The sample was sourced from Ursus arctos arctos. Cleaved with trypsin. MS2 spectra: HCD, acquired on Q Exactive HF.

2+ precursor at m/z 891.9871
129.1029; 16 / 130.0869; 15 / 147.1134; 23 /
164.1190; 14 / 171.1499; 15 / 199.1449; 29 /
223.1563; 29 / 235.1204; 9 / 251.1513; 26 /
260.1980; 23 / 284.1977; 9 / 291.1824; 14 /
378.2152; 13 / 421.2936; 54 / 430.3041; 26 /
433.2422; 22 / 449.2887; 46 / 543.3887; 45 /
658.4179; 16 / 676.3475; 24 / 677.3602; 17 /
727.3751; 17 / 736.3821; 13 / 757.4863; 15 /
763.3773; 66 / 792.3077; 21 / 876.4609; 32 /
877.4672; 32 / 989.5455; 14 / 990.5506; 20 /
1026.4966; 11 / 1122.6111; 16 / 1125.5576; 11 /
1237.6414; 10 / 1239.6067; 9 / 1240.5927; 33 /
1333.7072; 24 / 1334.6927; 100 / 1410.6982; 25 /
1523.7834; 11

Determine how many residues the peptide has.
16 amino acid residues.

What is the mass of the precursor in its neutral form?
1781.960 Da, which is the difference m/z − 1.00728 multiplied by 2.

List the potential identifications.
#1 VVLHPDYSN(+0.98)VDIGLIK (almost certain)

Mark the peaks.
147.1134 (y1) | 260.1980 (y2) | 430.3041 (y4) | 543.3887 (y5) | 658.4179 (y6) | 757.4863 (y7) | 1122.6111 (y10) | 1237.6414 (y11) | 1334.6927 (y12) | 736.3821 (y13²⁺) | 199.1449 (b2) | 449.2887 (b4) | 1026.4966 (b9) | 1125.5576 (b10) | 1240.5927 (b11) | 1410.6982 (b13) | 1523.7834 (b14) | 129.1029 (y1-H2O) | 130.0869 (y1-NH3) | 727.3751 (y13-H2O²⁺) | 171.1499 (a2) | 421.2936 (a4) | 223.1563 (int. LH-CO) | 235.1204 (int. HP) | 251.1513 (int. LH) | 284.1977 (int. IGL)

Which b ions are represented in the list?
b2, b4, b9, b10, b11, b13 and b14.